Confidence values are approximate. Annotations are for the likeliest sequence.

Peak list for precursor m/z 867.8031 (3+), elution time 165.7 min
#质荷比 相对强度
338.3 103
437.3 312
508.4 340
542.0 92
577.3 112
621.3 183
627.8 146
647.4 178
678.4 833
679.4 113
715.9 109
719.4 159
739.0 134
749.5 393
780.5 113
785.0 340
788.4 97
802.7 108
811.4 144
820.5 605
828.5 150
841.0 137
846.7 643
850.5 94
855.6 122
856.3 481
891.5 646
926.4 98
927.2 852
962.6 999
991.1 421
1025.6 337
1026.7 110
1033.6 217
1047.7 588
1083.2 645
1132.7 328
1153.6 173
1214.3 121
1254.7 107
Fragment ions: 338.3 y2, 437.3 y3, 508.4 y4, 621.3 y5, 678.4 y6, 749.5 y7, 820.5 y8, 891.5 y9, 1033.6 y11, 855.6 b9, 926.4 b10, 1025.6 b11, 542.0 b12^2, 1153.6 b13, 577.3 b13^2, 1254.7 b14, 627.8 b14^2, 785.0 b18^2, 856.3 b20^2, 927.2 b22^2, 991.1 b24^2, 1047.7 b25^2, 1083.2 b26^2, 1132.7 b27^2, 1214.3 b28^2, 647.4 b15-H2O^2, 719.4 b17-H2O^2, 811.4 b19-H2O^2, 962.6 y10 or b23^2, 1026.7 b11+i
Proposed peptides:
#1 (+229.16)-AAGGGGPGTAVGATGSGIAAAAAGLAVYR - 99%
Modifications: a TMT 6/10/11-plex tag on the N-terminus; Molecular formula: C109[13C]4H186N33[15N]O36; Calculated monoisotopic mass: 2600.3874 Da; Precursor error: +0.0 ppm; Bond coverage: 16 of 28; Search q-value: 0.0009; Species: Homo sapiens; Neutral mass: 2600.387 Da; Residues the ladder does not order: A1-T9, G15-I18

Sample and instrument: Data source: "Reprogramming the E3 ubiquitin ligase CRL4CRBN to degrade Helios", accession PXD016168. The specimen is from Homo sapiens. Experimental condition: run type: fraction series; strain: Jurkat; material: cells; health: T-cell acute lymphoblastic leukemia cell line; time: 4 hours; tmt channels: vehicle (DMSO) x3, ALV1 1 µM, ALV2 1 µM; fraction: 22. The proteins were cleaved with trypsin. Spectra were acquired by CID fragmentation; the instrument was Orbitrap Fusion Lumos. Low-resolution MS/MS; allow 0.5 m/z on fragment masses.